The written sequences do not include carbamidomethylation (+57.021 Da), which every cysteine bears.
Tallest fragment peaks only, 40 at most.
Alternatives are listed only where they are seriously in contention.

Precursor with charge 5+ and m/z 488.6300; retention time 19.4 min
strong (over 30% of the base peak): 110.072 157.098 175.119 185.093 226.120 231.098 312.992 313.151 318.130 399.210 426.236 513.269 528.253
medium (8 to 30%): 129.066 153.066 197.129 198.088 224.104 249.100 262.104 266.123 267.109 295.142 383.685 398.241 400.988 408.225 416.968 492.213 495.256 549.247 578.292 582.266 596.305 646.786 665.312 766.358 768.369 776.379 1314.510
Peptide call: SPQISTNGPEHQPNGETHESHR
Confidence in the match: strong, 90%
Elemental formula: C99H151N35O38
Theoretical neutral mass: 2438.0959 Da
Bond coverage: 10 of 21
Protein match: Calcium-activated chloride channel regulator 2 (CLCA2, Q9UQC9)
Measured neutral mass: 2438.114 Da
Order taken from the database: S1-P2, T6-Q12, P13-E16, S20-H21
Peak labels: y1 at 175.119, y3 at 399.210, y4 at 528.253, y5 at 665.312, y6 at 766.358, y6++ at 383.685, y10++ at 582.266, b2 at 185.093, b3 at 313.151, b4 at 426.236, b5 at 513.269, b3-H2O at 295.142, b4-H2O at 408.225, b5-H2O at 495.256, b6-H2O at 596.305, a2 at 157.098, a4 at 398.241, int. PQ at 226.120, int. ET at 231.098, int. EH-H2O at 249.100, int. EH at 267.109, Imm-H at 110.072

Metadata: Organism: Homo sapiens. Fragment ions were generated by HCD.